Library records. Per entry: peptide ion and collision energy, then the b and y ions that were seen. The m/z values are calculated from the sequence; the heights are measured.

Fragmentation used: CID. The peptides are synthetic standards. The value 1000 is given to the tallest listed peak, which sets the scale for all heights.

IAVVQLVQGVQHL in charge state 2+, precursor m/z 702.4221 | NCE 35
269.161 ... 90 = y2
284.197 ... 100 = b3
341.188 ... 20 = y6^2
383.265 ... 90 = b4
397.219 ... 130 = y3
496.288 ... 210 = y4
511.324 ... 170 = b5
553.309 ... 1000 = y5
560.827 ... 90 = y10^2
610.362 ... 140 = y11^2
624.408 ... 360 = b6
636.875 ... 910 = b12^2
645.880 ... 60 = y12^2
681.368 ... 370 = y6
723.476 ... 330 = b7
780.436 ... 550 = y7
851.535 ... 570 = b8
893.520 ... 340 = y8
908.556 ... 190 = b9
1007.625 ... 220 = b10
1021.579 ... 320 = y9
1120.647 ... 160 = y10
1135.683 ... 100 = b11
1219.716 ... 40 = y11

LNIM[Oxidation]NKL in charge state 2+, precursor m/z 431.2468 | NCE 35
132.102 ... 140 = y1
228.134 ... 180 = b2
261.141 ... 560 = y4^2
317.683 ... 40 = y5^2
341.218 ... 40 = b3
365.699 ... 900 = b6^2
374.705 ... 1000 = y6^2
488.254 ... 60 = b4
521.275 ... 80 = y4
602.297 ... 560 = b5
634.359 ... 140 = y5
730.392 ... 780 = b6
748.402 ... 440 = y6

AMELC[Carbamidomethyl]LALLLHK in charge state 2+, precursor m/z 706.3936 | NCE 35
203.085 ... 30 = b2
284.172 ... 130 = y2
332.127 ... 170 = b3
397.256 ... 180 = y3
445.212 ... 130 = b4
484.292 ... 40 = y8^2
510.340 ... 350 = y4
540.834 ... 190 = y9^2
605.242 ... 500 = b5
623.424 ... 430 = y5
633.341 ... 40 = b11^2
670.875 ... 110 = y11^2
694.461 ... 890 = y6
718.326 ... 70 = b6
789.363 ... 230 = b7
807.545 ... 720 = y7
902.447 ... 200 = b8
967.576 ... 1000 = y8
1015.531 ... 220 = b9
1080.660 ... 310 = y9
1128.616 ... 150 = b10
1209.702 ... 170 = y10
1265.674 ... 260 = b11

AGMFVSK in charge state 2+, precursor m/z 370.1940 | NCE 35
129.066 ... 250 = b2
147.113 ... 50 = y1
234.145 ... 240 = y2
260.106 ... 170 = b3
306.165 ... 660 = y5^2
333.213 ... 270 = y3
334.675 ... 60 = y6^2
407.175 ... 110 = b4
480.282 ... 980 = y4
506.243 ... 180 = b5
593.275 ... 80 = b6
611.322 ... 1000 = y5
668.344 ... 550 = y6

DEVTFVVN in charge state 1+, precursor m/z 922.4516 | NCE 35
445.193 ... 10 = b4
478.266 ... 10 = y4
579.314 ... 50 = y5
592.261 ... 80 = b5
678.382 ... 30 = y6
691.330 ... 590 = b6
790.398 ... 1000 = b7
807.425 ... 20 = y7

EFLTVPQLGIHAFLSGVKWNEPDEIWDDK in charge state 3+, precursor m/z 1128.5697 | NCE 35
590.318 ... 10 = b5
805.373 ... 20 = y6
965.963 ... 10 = y16^2
1017.452 ... 30 = y8
1039.497 ... 10 = y17^2
1062.586 ... 10 = b19^2
1098.619 ... 10 = b10
1143.545 ... 10 = y19^2
1200.087 ... 10 = y20^2
1228.598 ... 50 = y21^2
1260.538 ... 10 = y10
1349.169 ... 20 = y23^2
1397.695 ... 1000 = y24^2
1446.617 ... 50 = y11
1497.753 ... 70 = y26^2
1561.785 ... 20 = b27^2

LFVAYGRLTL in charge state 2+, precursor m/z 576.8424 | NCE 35
233.150 ... 265 = y2
261.160 ... 326 = b2
346.234 ... 20 = y3
360.228 ... 245 = b3
361.713 ... 61 = y6^2
404.229 ... 82 = b7^2
431.265 ... 204 = b4
446.766 ... 224 = y8^2
460.771 ... 102 = b8^2
502.335 ... 347 = y4
511.295 ... 857 = b9^2
520.300 ... 204 = y9^2
559.356 ... 1000 = y5
594.329 ... 306 = b5
651.350 ... 41 = b6
722.420 ... 653 = y6
793.457 ... 592 = y7
807.451 ... 102 = b7
892.525 ... 531 = y8
920.535 ... 204 = b8
1021.583 ... 143 = b9
1039.594 ... 20 = y9

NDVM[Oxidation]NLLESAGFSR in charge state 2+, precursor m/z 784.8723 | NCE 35
230.077 ... 20 = b2
262.151 ... 140 = y2
329.146 ... 100 = b3
409.219 ... 180 = y3
466.241 ... 520 = y4
476.181 ... 100 = b4
490.264 ... 20 = y9^2
537.278 ... 320 = y5
547.285 ... 20 = y10^2
590.224 ... 90 = b5
620.803 ... 70 = y11^2
624.310 ... 710 = y6
670.337 ... 280 = y12^2
703.308 ... 480 = b6
727.851 ... 40 = y13^2
753.353 ... 1000 = y7
816.392 ... 200 = b7
866.437 ... 820 = y8
945.435 ... 250 = b8
979.521 ... 130 = y9
1032.467 ... 130 = b9
1093.564 ... 270 = y10
1103.504 ... 150 = b10
1160.525 ... 130 = b11
1240.599 ... 290 = y11
1307.594 ... 170 = b12
1339.667 ... 30 = y12
1394.626 ... 30 = b13

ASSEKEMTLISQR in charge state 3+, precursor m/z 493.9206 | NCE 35
159.076 ... 120 = b2
175.119 ... 53 = y1
195.608 ... 13 = y3^2
246.108 ... 40 = b3
252.150 ... 133 = y4^2
303.178 ... 160 = y2
308.692 ... 133 = y5^2
359.216 ... 93 = y6^2
375.151 ... 53 = b4
382.168 ... 40 = b7^2
390.210 ... 1000 = y3
424.737 ... 53 = y7^2
432.692 ... 187 = b8^2
503.246 ... 894 = b5
545.776 ... 720 = b10^2
553.305 ... 40 = y9^2
589.292 ... 133 = b11^2
616.378 ... 187 = y5
617.827 ... 107 = y10^2
632.289 ... 53 = b6
653.321 ... 67 = b12^2
661.343 ... 413 = y11^2
704.859 ... 40 = y12^2
717.425 ... 53 = y6
763.329 ... 53 = b7
848.466 ... 13 = y7
864.377 ... 147 = b8
977.461 ... 253 = b9

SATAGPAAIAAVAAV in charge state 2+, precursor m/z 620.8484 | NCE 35
189.123 ... 143 = y2
260.124 ... 357 = b3
331.161 ... 71 = b4
359.229 ... 143 = y4
388.183 ... 143 = b5
430.266 ... 286 = y5
501.303 ... 786 = y6
556.273 ... 214 = b7
627.310 ... 143 = b8
685.424 ... 143 = y8
740.394 ... 1000 = b9
811.431 ... 429 = b10
853.514 ... 71 = y10
882.468 ... 214 = b11
910.536 ... 214 = y11
981.536 ... 1000 = b12
1052.573 ... 643 = b13
1123.611 ... 214 = b14